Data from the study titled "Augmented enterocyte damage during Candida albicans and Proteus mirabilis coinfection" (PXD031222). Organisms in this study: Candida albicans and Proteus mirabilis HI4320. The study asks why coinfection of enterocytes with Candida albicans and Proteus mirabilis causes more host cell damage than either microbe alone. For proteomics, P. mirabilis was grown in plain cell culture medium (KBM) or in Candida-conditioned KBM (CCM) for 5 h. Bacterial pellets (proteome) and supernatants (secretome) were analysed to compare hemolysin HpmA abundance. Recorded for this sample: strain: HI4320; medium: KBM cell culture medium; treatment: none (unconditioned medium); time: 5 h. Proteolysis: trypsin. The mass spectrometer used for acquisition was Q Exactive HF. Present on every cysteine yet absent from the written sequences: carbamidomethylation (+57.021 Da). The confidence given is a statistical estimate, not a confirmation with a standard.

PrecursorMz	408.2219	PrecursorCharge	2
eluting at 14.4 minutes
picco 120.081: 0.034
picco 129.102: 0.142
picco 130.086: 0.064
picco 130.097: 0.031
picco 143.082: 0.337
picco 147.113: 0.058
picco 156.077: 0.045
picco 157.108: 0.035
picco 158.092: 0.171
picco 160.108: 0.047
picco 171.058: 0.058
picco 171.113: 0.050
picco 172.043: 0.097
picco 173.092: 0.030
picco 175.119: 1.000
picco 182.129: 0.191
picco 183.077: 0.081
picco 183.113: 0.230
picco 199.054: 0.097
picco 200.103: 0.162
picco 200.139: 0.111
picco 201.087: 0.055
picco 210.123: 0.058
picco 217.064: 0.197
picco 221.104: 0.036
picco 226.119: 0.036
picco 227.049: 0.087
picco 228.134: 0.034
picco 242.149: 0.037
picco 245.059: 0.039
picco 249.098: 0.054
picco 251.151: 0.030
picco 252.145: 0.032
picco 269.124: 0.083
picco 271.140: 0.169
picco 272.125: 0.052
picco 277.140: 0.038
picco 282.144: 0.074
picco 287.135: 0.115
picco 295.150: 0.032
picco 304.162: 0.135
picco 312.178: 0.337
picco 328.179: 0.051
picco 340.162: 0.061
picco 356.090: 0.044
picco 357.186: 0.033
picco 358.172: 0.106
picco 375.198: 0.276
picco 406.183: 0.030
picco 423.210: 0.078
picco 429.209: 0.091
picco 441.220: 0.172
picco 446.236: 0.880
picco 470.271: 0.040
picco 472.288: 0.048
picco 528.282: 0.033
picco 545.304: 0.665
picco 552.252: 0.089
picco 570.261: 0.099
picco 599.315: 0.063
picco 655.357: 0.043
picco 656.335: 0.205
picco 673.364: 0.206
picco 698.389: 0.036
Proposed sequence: AAQVAAER
How sure: 0.99
Modifications: none
Monoisotopic mass: 814.4297 Da
Share of listed intensity explained: 63%
Species: Proteus mirabilis
Precursor neutral mass: 814.429 Da
Cleavage: one end was not made by the enzyme
Peak assignments: y1 = 175.119 | y4 = 446.236 | y5 = 545.304 | b2 = 143.082 | y3 = 375.198 | y6 = 673.364 | y6-NH3 = 656.335 | y1-NH3 = 158.092 | b3 = 271.140 | internal AQ = 200.103 | y2 = 304.162 | y2-NH3 = 287.135 | internal QV-CO = 200.139 | y3-NH3 = 358.172 | y4-NH3 = 429.209 | internal AE-H2O = 183.077 | internal AE = 201.087 | internal AAE = 272.125 | y6-H2O^2 = 328.179 | internal VA = 171.113 | y6-H2O = 655.357 | internal VAA = 242.149 | y1-H2O = 157.108 | internal QV = 228.134 | y3-H2O = 357.186 | y5-NH3 = 528.282 | internal AE-CO = 173.092